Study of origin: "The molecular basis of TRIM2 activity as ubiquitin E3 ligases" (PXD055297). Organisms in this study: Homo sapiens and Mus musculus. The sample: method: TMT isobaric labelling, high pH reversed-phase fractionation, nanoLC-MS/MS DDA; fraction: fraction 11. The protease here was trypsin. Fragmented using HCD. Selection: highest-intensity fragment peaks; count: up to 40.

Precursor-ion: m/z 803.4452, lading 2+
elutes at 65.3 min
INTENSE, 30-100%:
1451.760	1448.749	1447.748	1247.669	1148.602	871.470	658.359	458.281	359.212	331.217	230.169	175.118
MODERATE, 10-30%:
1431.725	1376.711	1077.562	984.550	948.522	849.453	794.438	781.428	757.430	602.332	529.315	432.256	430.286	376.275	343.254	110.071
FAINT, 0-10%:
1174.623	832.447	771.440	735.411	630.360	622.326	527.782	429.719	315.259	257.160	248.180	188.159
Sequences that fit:
1) (+229.16)-EVAEVNLW(+3.99)GTVR | 0.90
Modified residues: a TMT 6/10/11-plex tag on the N-terminus and oxidation to kynurenine on W8
Formula: C68[13C]4H117N18[15N]O22
Theoretical neutral mass: 1604.8725 Da
Precursor mass error: +2.1 ppm
Explained intensity: 69%
Bond coverage: 9 of 11
Precursor neutral mass: 1604.876 Da
Stretches of unproven order: G9-V11
Fragment assignments: 175.118 (y1) | 432.256 (y4) | 622.326 (y5) | 735.411 (y6) | 849.453 (y7) | 948.522 (y8) | 1077.562 (y9) | 1148.602 (y10) | 1247.669 (y11) | 359.212 (b1) | 458.281 (b2) | 529.315 (b3) | 658.359 (b4) | 757.430 (b5) | 871.470 (b6) | 984.550 (b7) | 1174.623 (b8) | 257.160 (y2-17) | 331.217 (a1) | 430.286 (a2) | 630.360 (a4) | 794.438 (precursor-18(2+)) | 230.169 (intact tag)